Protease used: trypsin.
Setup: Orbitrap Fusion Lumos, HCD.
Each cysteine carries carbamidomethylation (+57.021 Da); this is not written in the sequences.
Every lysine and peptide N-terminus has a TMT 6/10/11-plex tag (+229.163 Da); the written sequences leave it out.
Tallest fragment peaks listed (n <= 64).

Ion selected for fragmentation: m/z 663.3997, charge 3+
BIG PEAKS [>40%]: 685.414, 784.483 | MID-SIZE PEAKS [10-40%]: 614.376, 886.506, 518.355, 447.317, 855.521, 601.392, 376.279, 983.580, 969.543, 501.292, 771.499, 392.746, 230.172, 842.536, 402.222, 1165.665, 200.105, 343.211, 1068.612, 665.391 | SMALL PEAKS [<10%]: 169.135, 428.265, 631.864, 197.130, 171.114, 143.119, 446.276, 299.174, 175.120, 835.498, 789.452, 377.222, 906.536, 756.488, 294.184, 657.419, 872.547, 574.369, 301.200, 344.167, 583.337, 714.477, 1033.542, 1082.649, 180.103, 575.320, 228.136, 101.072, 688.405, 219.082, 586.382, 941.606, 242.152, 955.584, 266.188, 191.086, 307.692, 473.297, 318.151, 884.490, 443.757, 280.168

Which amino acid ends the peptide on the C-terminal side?
K = lysine.

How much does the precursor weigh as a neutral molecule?
Subtract 1.00728 from the m/z and multiply the result by 3: 1987.177 Da.

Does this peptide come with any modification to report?
Yes. To report: oxidation on M13.

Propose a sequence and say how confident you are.
GDVLAVAQVAGIM(ox)AAK
Certainty: 0.99
Could also be: -

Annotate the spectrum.
- 101.072: immonium Q
- 143.119: internal AV-CO
- 171.114: internal AV
- 191.086: internal M(ox)A-CO
- 200.105: internal AQ
- 219.082: internal M(ox)A
- 228.136: internal QV
- 230.172: intact tag
- 242.152: internal AVA
- 299.174: internal VAQ
- 318.151: internal GIM(ox)
- 376.279: y1
- 402.222: b2
- 447.317: y2
- 473.297: a3
- 501.292: b3
- 518.355: y3
- 586.382: a4
- 601.392: y4-CH4SO
- 614.376: b4
- 657.419: a5
- 665.391: y4
- 685.414: b5
- 714.477: y5-CH4SO
- 756.488: a6
- 771.499: y6-CH4SO
- 784.483: b6
- 835.498: y6
- 842.536: y7-CH4SO
- 855.521: b7
- 906.536: y7
- 941.606: y8-CH4SO
- 955.584: a8
- 983.580: b8
- 1082.649: b9

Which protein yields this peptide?
Cyclic pyranopterin monophosphate synthase (moaC, B8FNT2), residues 51 to 66.

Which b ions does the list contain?
b2, b3, b4, b5, b6, b7, b8 and b9.

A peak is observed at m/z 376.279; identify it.
That's y1 at m/z 376.279, in other words the last residue (K), charge 1+.

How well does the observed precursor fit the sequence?
The error is +11.6 ppm, given a calculated m/z of 663.3920.